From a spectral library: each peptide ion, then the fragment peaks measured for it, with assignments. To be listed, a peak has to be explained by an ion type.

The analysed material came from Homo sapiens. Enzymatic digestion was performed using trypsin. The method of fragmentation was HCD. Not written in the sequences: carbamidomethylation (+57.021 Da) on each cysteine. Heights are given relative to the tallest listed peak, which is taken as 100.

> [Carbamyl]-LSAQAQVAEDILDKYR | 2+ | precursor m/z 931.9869
129.102  27.9 a1+ | 157.098  15.8 b1+ | 159.077  12.9 internal SA | 175.119  26.0 y1+ | 200.103  22.0 internal AQ
226.119  32.4 b2-H2O+ | 228.135  8.2 internal QV | 244.129  27.8 b2+ | 287.135  27.7 internal SAQ | 297.156  40.6 b3-H2O+
315.167  29.0 b3+ | 328.162  7.5 internal QAQ | 338.183  10.8 y2+ | 358.173  16.4 internal SAQA | 443.225  19.3 b4+
466.278  54.6 y3+ | 497.237  7.4 b5-NH3+ | 514.263  27.3 b5+ | 581.304  13.5 y4+ | 694.390  15.9 y5+
710.877  6.8 y12++ | 807.473  34.7 y6+ | 922.498  20.2 y7+ | 1051.542  29.1 y8+ | 1122.580  100.0 y9+
1221.649  65.1 y10+ | 1331.700  7.5 y11-H2O+ | 1332.685  23.3 y11-NH3+ | 1349.708  45.1 y11+ | 1403.715  7.1 y12-NH3+
1420.745  59.7 y12+ | 1531.774  9.5 y13-NH3+ | 1548.809  14.2 y13+
Confidence: 0.99

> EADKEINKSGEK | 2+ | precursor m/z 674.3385
129.102  62.6 y1-H2O+ | 130.086  11.6 y1-NH3+ | 147.113  13.8 y1+ | 173.092  4.5 a2+ | 183.076  4.5 b2-H2O+
244.128  5.7 internal DK | 258.144  10.7 y2-H2O+ | 276.155  4.0 y2+ | 298.104  6.4 b3-H2O+ | 333.179  6.5 y3+
420.208  18.7 y4+ | 426.197  3.8 b4-H2O+ | 516.786  12.6 y9++ | 548.300  7.0 y5+ | 555.240  18.2 b5-H2O+
573.245  5.1 b5+ | 574.300  15.4 y10++ | 609.825  5.9 y11++ | 662.346  22.4 y6+ | 665.335  100.0 parent-H2O++
668.319  4.5 b6-H2O+ | 757.413  4.7 y7-H2O+ | 775.430  38.4 y7+ | 800.369  5.0 b7+ | 886.459  6.5 y8-H2O+
904.469  38.8 y8+
Confidence: 0.99